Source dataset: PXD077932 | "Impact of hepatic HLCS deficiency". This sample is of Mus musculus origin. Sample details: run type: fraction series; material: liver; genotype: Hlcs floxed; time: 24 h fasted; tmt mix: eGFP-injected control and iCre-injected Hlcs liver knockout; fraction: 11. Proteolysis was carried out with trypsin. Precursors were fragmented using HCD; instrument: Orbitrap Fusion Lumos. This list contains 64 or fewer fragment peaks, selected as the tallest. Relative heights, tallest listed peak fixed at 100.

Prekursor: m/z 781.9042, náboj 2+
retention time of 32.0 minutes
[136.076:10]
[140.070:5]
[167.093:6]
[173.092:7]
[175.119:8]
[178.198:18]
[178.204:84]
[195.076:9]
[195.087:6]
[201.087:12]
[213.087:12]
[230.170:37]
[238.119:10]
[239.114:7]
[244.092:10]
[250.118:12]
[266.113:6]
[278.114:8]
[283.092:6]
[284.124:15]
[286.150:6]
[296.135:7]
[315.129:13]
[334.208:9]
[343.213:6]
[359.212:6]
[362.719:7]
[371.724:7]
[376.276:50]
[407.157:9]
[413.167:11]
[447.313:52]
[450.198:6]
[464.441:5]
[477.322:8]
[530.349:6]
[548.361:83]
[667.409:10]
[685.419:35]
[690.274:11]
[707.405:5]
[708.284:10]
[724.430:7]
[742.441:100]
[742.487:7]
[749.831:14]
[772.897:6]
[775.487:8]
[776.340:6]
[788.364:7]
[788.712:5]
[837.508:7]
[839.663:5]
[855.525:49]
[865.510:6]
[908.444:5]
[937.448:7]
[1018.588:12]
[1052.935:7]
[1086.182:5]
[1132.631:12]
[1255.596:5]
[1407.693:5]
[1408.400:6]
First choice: ETAENYLGHTAK(tmt)
Probability: 99%
PTMs: a TMT 6/10/11-plex tag on K12 | Error: -0.1 ppm | Cleavages seen: 8 of 11 | From protein: Stress-70 protein, mitochondrial (Hspa9, P38647) | Position in protein: 176-187 | Species: Mus musculus | Neutral mass: 1561.794 Da | Order not fixed by the main ion series: E1-E4
Peak assignments:
y1	376.276
y2	447.313
y3	548.361
y4	685.419
y5	742.441
y6	855.525
y7	1018.588
y8	1132.631
b6	708.284
y3-H2O	530.349
y4-H2O	667.409
y5-H2O	724.430
y6-H2O	837.508
b2-H2O	213.087
b3-H2O	284.124
b4-H2O	413.167
b6-H2O	690.274
precursor-H2O(2+)	772.897
internal GH-CO	167.093
internal TA	173.092
internal GH	195.087
internal AE	201.087
internal HT	239.114
internal EN	244.092
internal NY-CO	250.118
internal NY	278.114
internal GHT	296.135
internal AEN	315.129
internal ENY	407.157
Imm-Y	136.076
tag ion	230.170